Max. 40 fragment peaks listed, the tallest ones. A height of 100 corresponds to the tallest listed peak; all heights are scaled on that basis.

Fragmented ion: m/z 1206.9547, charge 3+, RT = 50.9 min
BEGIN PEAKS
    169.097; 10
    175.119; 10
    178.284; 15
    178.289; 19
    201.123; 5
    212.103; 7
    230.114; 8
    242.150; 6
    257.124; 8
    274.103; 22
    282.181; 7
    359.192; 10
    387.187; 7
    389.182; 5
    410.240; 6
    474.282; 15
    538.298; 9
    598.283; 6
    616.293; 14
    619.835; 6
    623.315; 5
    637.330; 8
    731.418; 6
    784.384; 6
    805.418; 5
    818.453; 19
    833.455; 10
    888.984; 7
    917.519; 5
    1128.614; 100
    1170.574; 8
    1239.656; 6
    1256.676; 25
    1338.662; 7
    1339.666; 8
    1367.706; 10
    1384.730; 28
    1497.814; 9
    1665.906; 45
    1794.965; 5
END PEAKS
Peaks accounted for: int. PA 169.097 | y1 175.119 | int. SI 201.123 | int. PN 212.103 | int. QT 230.114 | int. IQ 242.150 | int. QQ 257.124 | b3 274.103 | int. PAI 282.181 | a4 359.192 | b4 387.187 | int. QPAI 410.240 | y3 474.282 | int. PAIQQ 538.298 | b6-H2O 598.283 | b6 616.293 | y11-H2O++ 619.835 | y6 731.418 | b8 784.384 | y7 818.453 | y15++ 833.455 | y8 917.519 | y10 1128.614 | y11-NH3 1239.656 | y11 1256.676 | y12-NH3 1367.706 | y12 1384.730 | y13 1497.814 | y15 1665.906
Likeliest peptide: SADIQTPAPAANTSISATQQPAIQQPNVSGTVWIR, 0.90
Molecular formula: C156H252N46O53
Error: -0.4 ppm
Bond coverage: 14 of 34
Neutral mass: 3617.842 Da
Residues the ladder does not order: S1-D3, Q5-T6, P7-A8, P9-Q20, P21-A22, P26-N27, G30-V32, W33-I34

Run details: The sample was sourced from Escherichia coli. Recorded for this sample: run type: fraction series; strain: K12; material: affinity pull-down eluate from cell lysate; genotype: SPA-tagged nusG; treatment: anti-FLAG pull-down, bait NusG; extract: sulfo-SDA crosslinked tryptic peptides, peptide size exclusion fraction; fraction: SEC fraction 07. Enzyme: trypsin. Instrument for these spectra: Orbitrap Fusion Lumos.